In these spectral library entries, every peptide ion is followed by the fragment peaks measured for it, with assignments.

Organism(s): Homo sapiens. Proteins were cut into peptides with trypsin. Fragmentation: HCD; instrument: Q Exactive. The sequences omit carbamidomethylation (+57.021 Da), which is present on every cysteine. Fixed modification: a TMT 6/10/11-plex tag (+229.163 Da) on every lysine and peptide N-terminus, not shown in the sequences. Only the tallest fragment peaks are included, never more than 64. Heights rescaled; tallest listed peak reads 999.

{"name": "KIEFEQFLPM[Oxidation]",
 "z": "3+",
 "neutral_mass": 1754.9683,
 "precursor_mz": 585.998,
 "mzs": [1233.724,1105.669,1076.599,886.478,803.404,767.425,757.432,742.428,690.901,676.902,666.378,643.387,640.371,631.365,617.366,616.867,610.376,604.351,603.369,589.845,584.375,572.353,568.320,561.851,559.316,553.338,540.310,539.341,529.320,523.345,515.300,513.339,511.777,502.772,493.767,489.361,488.824,476.259,474.820,467.254,415.281,384.216,376.276,359.243,333.693,263.106,256.129,248.181,246.156,238.118,230.170,199.108,186.087,183.149,175.119,167.082,166.053,158.093,136.076,120.081,110.072,104.053,102.055,101.071],
 "intensities": [110,152,80,61,66,174,113,60,93,134,103,85,176,160,936,80,221,126,407,103,61,92,165,268,60,576,416,247,122,81,76,82,155,187,70,54,92,122,54,127,270,138,352,85,96,999,72,144,55,72,390,325,55,85,151,59,374,60,105,598,433,132,113,113],
 "ann": ["b6","b5","","","","","","","b7(2+)","","","","","","b6(2+)","","","","","","","","","","","b5(2+)","","","","","","","","","","","","","","","b3(2+)","","","","","y2","","","","","cleaved tag","y2-CH4SO","","","","","y1","","","immonium F","","immonium M","immonium E","immonium Q"]}
Probability correct: 98%

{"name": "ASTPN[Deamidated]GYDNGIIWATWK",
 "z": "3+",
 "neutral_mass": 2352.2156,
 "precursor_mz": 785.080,
 "mzs": [1434.716,1321.626,1320.631,1293.631,1292.641,1282.658,1208.540,1207.545,1151.511,1036.479,1033.604,954.556,953.552,922.464,921.491,920.522,902.509,893.461,887.528,886.526,854.496,839.531,838.527,758.389,740.458,739.457,734.441,725.443,718.430,716.433,704.439,701.366,697.445,663.404,641.384,626.373,613.362,604.276,595.272,562.357,548.200,489.360,489.289,471.278,463.309,461.294,432.266,388.240,376.277,331.219,313.690,301.208,300.172,287.100,272.176,265.163,230.171,172.072,159.092,141.102,136.076,132.081,120.081,110.072],
 "intensities": [62,147,106,72,63,74,350,345,83,259,206,94,85,73,204,401,73,72,110,95,61,140,139,308,217,180,581,387,87,123,106,445,72,714,97,424,72,478,83,616,86,81,582,91,368,98,252,166,999,63,74,84,93,65,73,79,643,62,476,95,262,110,412,70],
 "ann": ["","b11 isotope","b11","","a11","","b10 isotope","b10","","b8","y6","","","","","y5","y5-H2O","","","","","","","b6","","","y4","","","y4-H2O","","b5","","y3","","","","","","y2","int(PN[Deamidated]GYD)","","b3","b3-H2O","","a3","","b2","y1","","","b1","int(IW)","int(DNG)","int(IW-CO)","","cleaved tag","int(NG)","immonium W","","immonium Y","","",""]}
Probability correct: 98%